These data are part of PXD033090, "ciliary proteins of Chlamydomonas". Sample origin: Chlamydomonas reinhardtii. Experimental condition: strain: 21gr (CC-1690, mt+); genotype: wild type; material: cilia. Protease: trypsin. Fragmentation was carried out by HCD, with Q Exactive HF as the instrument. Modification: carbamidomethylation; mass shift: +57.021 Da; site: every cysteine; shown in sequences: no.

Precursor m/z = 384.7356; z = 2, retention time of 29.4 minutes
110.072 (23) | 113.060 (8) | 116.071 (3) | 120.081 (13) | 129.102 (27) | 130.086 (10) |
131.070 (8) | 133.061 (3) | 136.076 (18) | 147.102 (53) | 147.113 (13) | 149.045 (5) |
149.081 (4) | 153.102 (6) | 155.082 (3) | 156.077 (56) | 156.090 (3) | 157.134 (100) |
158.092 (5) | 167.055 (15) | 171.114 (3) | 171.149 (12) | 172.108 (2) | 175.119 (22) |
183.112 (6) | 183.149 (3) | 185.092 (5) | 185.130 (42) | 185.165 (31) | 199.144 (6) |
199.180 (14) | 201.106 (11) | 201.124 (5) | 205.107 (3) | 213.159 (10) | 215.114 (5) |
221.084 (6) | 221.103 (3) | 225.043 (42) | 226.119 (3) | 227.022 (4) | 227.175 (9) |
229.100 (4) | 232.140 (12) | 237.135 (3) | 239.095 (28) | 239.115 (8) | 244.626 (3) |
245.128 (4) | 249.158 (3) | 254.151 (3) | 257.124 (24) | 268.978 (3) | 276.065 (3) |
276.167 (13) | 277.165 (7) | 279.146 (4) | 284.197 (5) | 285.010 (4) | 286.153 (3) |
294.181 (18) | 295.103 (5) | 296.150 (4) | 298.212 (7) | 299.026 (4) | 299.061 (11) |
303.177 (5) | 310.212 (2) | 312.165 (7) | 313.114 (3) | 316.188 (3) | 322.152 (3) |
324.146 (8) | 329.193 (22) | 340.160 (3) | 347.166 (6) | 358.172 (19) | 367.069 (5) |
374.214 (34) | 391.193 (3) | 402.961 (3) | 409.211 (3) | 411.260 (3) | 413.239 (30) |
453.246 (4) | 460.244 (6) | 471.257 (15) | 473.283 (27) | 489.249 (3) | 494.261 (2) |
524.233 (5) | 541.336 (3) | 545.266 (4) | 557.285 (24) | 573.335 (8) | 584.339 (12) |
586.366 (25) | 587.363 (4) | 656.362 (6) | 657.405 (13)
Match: AIILTTH
Reliability: probable, 95%
Other contenders: none close
PTMs: none
Molecular formula: C35H61N9O10
Cleavages seen: 5 of 6
Protein match: ABC transporter domain-containing protein (CHLRE_14g618400v5, A0A2K3CXR7)
Taxon: Chlamydomonas reinhardtii
Measured neutral mass: 767.457 Da
Order taken from the database: A1-I2
Fragment assignments:
m/z 110.072: imm. H
m/z 156.077: y1
m/z 157.134: a2
m/z 185.130: b2
m/z 239.115: y2-H2O
m/z 257.124: y2
m/z 298.212: b3
m/z 316.188: internal LTT
m/z 340.160: y3-H2O
m/z 358.172: y3
m/z 453.246: y4-H2O
m/z 471.257: y4
m/z 584.339: y5